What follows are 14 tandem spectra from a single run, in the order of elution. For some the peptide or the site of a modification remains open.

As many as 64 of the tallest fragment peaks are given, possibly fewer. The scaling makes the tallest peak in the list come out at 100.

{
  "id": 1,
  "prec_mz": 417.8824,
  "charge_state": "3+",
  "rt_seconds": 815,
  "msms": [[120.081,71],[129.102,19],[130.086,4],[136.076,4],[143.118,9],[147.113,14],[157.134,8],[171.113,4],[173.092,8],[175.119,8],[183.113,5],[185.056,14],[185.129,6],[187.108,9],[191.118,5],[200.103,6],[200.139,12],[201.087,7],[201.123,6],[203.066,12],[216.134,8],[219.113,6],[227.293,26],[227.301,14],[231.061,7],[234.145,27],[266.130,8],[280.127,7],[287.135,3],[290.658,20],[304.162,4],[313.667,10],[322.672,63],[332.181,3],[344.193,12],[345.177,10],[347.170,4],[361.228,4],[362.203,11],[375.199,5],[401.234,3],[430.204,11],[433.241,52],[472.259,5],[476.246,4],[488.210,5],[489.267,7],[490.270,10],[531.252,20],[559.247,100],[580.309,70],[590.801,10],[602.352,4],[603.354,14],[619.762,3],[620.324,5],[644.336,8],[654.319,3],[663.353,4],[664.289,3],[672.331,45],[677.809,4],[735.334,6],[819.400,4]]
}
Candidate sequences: {"ASRDEIFAQSK": 0.99}
Formula: C53H86N16O19 | Error: -0.1 ppm | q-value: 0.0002
Peak assignments:
mz,ion
559.247,b5
120.081,Imm-F
580.309,y5
433.241,y4
672.331,b6
234.145,y2
531.252,a5
290.658,y5++
129.102,y1-H2O
147.113,y1
344.193,y3-H2O
362.203,y3
430.204,b4
590.801,y10++
345.177,y3-NH3
173.092,y3-NH3++
644.336,a6
216.134,y2-H2O
280.127,b5++
200.103,AQ internal
219.113,FA internal
488.210,SRDE internal
191.118,FA-CO internal
347.170,FAQ internal
819.400,b7
130.086,y1-NH3
287.135,AQS internal
654.319,b6-H2O

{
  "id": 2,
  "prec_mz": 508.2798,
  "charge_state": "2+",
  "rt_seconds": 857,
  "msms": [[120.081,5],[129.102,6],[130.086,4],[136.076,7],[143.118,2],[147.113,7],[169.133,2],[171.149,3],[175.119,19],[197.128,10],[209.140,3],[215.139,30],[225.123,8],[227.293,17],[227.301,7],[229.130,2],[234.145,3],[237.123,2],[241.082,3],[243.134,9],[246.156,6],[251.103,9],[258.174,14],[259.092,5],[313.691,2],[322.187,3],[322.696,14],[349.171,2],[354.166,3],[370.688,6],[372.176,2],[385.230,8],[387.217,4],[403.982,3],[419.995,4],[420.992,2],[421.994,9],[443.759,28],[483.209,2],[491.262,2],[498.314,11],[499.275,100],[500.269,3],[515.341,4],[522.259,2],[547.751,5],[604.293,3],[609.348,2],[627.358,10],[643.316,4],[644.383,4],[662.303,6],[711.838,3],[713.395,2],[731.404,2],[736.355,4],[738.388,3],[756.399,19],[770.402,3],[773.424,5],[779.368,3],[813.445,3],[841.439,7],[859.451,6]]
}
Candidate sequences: {"ELEELRAR": 0.99}
Formula: C42H74N14O15 | Error: -0.7 ppm | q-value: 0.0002
Peak assignments:
mz,ion
499.275,precursor-H2O++
215.139,a2
443.759,y7++
756.399,y6-NH3
175.119,y1
322.696,y5++
258.174,y4++
498.314,y4-NH3
627.358,y5-NH3
243.134,b2
225.123,b2-H2O
385.230,y3-NH3
841.439,b7
246.156,y2
773.424,y6
259.092,EE internal
387.217,y6++
515.341,y4
644.383,y5
354.166,b3-H2O
813.445,a7
770.402,b6
241.082,EE-H2O internal
483.209,b4-H2O
229.130,y2-NH3
313.691,y5-H2O++
372.176,b3

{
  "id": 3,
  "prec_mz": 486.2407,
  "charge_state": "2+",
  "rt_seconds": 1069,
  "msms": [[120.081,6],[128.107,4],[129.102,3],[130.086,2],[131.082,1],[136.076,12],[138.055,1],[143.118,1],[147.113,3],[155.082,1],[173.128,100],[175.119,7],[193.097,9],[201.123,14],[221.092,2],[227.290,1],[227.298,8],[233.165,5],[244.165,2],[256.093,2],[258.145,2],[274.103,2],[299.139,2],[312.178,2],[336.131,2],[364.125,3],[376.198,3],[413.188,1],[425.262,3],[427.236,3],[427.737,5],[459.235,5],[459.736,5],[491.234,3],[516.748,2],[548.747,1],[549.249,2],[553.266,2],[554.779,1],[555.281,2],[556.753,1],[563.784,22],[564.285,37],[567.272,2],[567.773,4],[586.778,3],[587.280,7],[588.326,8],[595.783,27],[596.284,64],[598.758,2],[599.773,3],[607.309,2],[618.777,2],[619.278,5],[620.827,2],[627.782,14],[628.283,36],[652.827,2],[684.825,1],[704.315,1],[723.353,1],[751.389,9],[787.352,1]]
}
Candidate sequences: {"GYYYLHR": 0.90}
Formula: C47H62N12O11 | Error: +0.8 ppm | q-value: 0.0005
Peak assignments:
mz,ion
136.076,Imm-Y
751.389,y5
193.097,a2
588.326,y4
175.119,y1
425.262,y3
376.198,y5++
221.092,b2
312.178,y2

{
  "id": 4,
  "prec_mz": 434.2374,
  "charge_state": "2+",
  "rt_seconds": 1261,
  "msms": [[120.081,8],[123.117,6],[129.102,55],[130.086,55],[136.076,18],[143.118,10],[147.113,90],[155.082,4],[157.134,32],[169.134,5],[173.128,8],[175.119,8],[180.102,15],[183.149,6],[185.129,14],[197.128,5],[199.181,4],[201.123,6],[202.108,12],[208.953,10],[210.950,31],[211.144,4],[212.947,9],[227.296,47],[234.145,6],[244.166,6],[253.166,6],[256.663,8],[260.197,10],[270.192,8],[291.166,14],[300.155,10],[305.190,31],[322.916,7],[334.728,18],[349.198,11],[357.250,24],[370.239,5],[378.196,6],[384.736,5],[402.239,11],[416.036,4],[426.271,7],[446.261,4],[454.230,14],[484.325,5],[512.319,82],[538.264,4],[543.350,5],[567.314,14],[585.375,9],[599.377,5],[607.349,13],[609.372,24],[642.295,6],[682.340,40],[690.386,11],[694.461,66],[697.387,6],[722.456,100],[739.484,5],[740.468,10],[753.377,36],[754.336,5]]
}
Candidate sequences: {"LADLYGSK picked at isotope +1": 0.90}
Formula: C39H63N9O13
Peak assignments:
mz,ion
147.113,y1
129.102,y1-H2O
130.086,y1-NH3
682.340,y6
753.377,y7
157.134,a2
136.076,Imm-Y
185.129,b2
454.230,y4
567.314,y5
291.166,y3
300.155,b3
234.145,y2
Probable co-eluting peptide: LRLEPLK (2+, m/z 434.78): y2 260.197, b2 270.192, y3 357.250, b4 512.319, y5 599.377, b5 609.372, b6 722.456

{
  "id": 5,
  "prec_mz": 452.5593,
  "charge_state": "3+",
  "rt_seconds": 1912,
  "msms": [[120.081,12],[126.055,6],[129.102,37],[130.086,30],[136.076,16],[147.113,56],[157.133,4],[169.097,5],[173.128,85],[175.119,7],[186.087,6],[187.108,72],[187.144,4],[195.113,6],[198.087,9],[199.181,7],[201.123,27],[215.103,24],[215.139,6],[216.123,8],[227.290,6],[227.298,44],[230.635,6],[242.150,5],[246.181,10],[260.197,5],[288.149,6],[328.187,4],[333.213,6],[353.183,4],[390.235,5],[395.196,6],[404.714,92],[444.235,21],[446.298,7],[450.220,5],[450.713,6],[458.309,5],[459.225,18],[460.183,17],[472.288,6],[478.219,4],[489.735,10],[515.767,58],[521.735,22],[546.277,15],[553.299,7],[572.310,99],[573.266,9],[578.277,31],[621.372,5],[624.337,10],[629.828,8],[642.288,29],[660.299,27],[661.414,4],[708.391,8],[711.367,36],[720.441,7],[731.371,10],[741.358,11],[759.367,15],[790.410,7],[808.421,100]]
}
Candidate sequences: {"SIISM(ox)FDRENK": 0.90}
Formula: C57H94N16O20S | Error: +0.7 ppm | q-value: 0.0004
Peak assignments:
mz,ion
173.128,a2
147.113,y1
129.102,y1-H2O
578.277,y9++
130.086,y1-NH3
201.123,b2
521.735,y8++
546.277,y9-CH4SO++
120.081,Imm-F
489.735,y8-CH4SO++
478.219,y7++

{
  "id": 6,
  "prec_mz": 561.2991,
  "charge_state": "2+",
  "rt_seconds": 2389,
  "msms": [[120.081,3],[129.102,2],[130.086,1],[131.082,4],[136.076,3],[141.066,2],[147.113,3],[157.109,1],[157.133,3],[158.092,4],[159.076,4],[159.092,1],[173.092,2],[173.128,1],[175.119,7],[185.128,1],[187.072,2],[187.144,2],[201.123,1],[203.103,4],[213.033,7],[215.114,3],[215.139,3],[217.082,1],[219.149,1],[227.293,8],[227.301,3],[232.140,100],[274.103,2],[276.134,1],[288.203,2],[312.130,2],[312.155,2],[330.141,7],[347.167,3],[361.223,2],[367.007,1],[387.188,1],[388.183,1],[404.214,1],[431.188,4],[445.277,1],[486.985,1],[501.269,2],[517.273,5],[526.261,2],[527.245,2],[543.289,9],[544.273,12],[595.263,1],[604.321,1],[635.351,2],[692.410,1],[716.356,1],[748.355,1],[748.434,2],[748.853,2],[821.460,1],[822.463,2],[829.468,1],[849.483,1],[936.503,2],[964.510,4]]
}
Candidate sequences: no peptide assigned

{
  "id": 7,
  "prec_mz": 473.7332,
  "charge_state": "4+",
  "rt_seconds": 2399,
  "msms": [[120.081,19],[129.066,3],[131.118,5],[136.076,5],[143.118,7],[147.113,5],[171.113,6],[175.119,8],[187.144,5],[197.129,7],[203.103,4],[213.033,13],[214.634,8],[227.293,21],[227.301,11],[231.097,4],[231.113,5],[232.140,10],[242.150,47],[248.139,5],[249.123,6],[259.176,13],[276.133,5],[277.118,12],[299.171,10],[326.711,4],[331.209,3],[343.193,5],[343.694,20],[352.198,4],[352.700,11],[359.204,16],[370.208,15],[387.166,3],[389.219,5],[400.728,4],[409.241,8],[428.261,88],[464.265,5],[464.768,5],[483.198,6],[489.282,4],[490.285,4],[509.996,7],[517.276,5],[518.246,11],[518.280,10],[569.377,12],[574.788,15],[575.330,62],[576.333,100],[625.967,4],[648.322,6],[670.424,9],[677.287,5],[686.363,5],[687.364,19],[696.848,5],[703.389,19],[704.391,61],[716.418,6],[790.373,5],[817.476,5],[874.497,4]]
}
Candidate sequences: {"QFHSPFIFREEDPSR": 0.90}
Formula: C86H122N24O25 | Error: +1.3 ppm | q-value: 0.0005
Peak assignments:
mz,ion
120.081,Imm-F
359.204,y3
574.788,y9++
518.246,y8++
175.119,y1
648.322,y10++
483.198,b4-NH3
276.133,b2
696.848,y11++
248.139,a2

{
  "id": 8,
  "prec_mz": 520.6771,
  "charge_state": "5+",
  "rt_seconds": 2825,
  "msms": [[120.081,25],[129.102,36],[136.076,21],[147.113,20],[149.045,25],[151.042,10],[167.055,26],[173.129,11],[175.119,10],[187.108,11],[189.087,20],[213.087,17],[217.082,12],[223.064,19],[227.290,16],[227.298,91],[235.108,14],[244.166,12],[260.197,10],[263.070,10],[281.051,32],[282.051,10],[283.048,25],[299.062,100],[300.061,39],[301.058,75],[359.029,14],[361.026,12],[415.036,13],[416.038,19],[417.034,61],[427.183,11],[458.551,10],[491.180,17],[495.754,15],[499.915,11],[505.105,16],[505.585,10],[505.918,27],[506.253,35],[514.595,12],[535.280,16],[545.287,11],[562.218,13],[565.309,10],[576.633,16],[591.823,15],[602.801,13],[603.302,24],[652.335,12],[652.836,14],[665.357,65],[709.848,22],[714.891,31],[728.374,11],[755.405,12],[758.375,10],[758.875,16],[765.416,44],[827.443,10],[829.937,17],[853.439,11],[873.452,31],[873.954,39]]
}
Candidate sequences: {"NGKPVTTGVSETVFLPREDHLFR": 0.90}
Formula: C116H183N33O35 | Error: -2.4 ppm | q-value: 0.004
Peak assignments:
mz,ion
665.357,y10++
765.416,y12++
873.954,y14++ iso1
873.452,y14++
714.891,y11++
120.081,Imm-F
829.937,y13++
535.280,y8++
591.823,y9++
755.405,b8
175.119,y1

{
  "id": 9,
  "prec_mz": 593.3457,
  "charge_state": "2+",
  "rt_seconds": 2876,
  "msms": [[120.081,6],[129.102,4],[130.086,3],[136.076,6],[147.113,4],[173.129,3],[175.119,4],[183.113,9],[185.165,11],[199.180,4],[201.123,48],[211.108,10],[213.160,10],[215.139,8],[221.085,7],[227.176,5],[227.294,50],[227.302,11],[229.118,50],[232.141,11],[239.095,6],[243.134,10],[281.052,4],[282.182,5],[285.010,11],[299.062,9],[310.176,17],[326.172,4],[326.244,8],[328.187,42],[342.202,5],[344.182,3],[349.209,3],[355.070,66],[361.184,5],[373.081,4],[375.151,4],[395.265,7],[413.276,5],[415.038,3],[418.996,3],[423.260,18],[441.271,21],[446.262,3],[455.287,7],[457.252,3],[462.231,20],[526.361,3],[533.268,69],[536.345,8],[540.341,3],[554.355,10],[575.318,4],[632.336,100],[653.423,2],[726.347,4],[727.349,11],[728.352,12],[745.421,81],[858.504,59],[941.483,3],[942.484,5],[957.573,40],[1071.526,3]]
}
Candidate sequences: {"EVVLLVATEGR": 0.99}
Formula: C52H92N14O17 | Error: +0.3 ppm | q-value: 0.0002
Peak assignments:
mz,ion
632.336,y6
745.421,y7
533.268,y5
858.504,y8
229.118,b2
201.123,a2
328.187,b3
957.573,y9
441.271,b4
462.231,y4
423.260,b4-H2O
310.176,b3-H2O
232.141,y2
185.165,VL-CO internal
554.355,b5
213.160,VL internal
211.108,b2-H2O
326.244,VLL internal
536.345,b5-H2O
227.176,LL internal
361.184,y3
413.276,a4
199.180,LL-CO internal
175.119,y1
526.361,a5
653.423,b6

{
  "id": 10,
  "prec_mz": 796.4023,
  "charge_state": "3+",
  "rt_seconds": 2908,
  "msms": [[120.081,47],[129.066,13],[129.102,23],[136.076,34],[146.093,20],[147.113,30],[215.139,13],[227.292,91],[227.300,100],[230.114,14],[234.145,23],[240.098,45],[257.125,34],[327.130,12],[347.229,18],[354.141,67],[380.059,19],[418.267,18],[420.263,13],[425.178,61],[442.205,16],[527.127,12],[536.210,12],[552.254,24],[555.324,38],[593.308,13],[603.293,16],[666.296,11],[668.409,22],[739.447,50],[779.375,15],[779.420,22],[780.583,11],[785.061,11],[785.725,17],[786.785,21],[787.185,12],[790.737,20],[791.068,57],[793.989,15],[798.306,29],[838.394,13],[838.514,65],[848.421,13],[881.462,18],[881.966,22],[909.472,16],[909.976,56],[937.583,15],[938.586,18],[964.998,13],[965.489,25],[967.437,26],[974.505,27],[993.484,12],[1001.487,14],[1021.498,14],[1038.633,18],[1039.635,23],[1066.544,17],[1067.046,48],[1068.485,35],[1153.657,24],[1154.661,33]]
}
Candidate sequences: {"QQNAQGGFSSTQDTVVALHALSK": 0.99}
Formula: C101H163N31O36 | Error: -1.1 ppm | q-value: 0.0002
Peak assignments:
mz,ion
354.141,b3-NH3
838.514,y8
425.178,b4-NH3
739.447,y7
120.081,Imm-F
240.098,b2-NH3
555.324,y5
257.125,b2
1154.661,y11 iso1
147.113,y1
1153.657,y11
552.254,b5-H2O
129.102,y1-H2O
234.145,y2
668.409,y6
347.229,y3
418.267,y4
1038.633,y10
442.205,b4
909.472,y18++
937.583,y9
964.998,y19-NH3++
666.296,b7-H2O

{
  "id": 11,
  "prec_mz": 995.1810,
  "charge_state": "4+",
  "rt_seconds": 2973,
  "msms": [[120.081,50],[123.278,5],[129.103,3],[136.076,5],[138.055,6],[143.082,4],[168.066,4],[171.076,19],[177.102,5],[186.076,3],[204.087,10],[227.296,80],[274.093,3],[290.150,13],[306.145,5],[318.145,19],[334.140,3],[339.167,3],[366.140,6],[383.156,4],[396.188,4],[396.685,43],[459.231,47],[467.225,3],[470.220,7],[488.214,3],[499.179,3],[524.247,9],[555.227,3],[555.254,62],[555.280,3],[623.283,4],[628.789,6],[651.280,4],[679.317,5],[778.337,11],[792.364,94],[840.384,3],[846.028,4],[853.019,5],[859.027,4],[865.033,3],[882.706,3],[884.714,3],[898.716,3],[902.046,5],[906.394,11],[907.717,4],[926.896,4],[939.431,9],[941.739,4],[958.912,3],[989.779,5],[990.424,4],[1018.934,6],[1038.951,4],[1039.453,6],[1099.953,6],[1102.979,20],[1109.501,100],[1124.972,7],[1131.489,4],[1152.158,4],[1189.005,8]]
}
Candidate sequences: no confident match

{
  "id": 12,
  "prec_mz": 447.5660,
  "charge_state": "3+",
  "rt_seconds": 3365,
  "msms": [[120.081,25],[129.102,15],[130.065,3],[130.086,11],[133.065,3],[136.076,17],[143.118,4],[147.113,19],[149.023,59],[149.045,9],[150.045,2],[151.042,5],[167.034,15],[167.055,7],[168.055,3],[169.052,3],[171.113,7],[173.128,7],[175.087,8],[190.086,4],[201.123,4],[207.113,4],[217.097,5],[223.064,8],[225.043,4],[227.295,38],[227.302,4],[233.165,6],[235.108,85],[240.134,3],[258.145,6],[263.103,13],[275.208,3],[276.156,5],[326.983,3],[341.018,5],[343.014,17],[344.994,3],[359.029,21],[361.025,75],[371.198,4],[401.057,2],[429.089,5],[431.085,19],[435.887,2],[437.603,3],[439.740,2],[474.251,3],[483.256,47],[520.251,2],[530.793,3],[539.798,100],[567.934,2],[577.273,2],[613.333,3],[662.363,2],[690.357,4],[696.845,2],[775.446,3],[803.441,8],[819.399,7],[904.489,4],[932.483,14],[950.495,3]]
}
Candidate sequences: {"DFISRFEGLEK": 0.99}
Formula: C61H93N15O19 | Error: -0.8 ppm | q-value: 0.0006
Peak assignments:
mz,ion
539.798,y9++
235.108,a2
483.256,y8++
120.081,Imm-F
147.113,y1
129.102,y1-H2O
263.103,b2
130.086,y1-NH3
171.113,GL internal
173.128,IS-CO internal
258.145,y2-H2O
276.156,y2
143.118,GL-CO internal
201.123,IS internal
474.251,y8-H2O++
613.333,y10++
530.793,y9-H2O++
439.740,y7++
520.251,SRFE internal

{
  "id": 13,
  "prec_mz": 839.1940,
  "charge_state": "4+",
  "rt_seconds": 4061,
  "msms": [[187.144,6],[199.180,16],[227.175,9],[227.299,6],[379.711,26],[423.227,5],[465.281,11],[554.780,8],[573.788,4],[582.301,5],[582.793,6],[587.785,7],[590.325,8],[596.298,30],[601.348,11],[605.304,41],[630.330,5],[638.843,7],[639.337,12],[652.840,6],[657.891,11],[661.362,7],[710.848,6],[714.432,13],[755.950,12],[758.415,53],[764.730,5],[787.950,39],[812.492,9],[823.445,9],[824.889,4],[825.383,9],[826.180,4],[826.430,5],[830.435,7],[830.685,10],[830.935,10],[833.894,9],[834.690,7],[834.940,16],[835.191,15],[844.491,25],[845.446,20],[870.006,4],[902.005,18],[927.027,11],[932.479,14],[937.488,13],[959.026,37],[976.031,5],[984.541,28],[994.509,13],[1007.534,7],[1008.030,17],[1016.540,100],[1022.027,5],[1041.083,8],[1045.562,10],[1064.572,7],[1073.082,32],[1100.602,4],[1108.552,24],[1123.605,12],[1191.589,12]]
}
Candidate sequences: unassigned

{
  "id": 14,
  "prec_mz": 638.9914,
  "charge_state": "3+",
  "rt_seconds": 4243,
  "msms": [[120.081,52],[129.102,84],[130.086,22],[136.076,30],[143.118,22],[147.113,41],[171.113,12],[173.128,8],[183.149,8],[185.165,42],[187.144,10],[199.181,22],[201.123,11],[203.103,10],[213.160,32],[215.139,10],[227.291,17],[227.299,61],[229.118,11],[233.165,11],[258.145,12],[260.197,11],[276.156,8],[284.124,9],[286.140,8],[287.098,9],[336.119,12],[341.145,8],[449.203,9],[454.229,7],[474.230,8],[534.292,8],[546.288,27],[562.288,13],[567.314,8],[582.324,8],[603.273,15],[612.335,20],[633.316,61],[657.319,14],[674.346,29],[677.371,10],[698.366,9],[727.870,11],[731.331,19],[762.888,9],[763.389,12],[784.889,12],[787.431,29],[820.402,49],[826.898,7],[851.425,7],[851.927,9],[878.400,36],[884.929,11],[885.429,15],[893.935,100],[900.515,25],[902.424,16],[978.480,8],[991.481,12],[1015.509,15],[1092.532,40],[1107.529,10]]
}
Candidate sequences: {"KFDEFFRELLENAEK": 0.99}
Formula: C88H131N21O27 | Error: +0.0 ppm | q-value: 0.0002
Peak assignments:
mz,ion
893.935,y14++
129.102,y1-H2O
633.316,precursor-NH3+++
120.081,Imm-F
820.402,b13++
147.113,y1
130.086,y1-NH3
885.429,y14-NH3++
258.145,y2-H2O
763.389,y12++ iso1
784.889,b12++
727.870,b11++
884.929,b14++
698.366,y11++
762.888,y12++
276.156,y2

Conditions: The biological material was derived from Homo sapiens. Peptides were generated by digestion with trypsin. Acquired on Orbitrap Exploris 480 with HCD.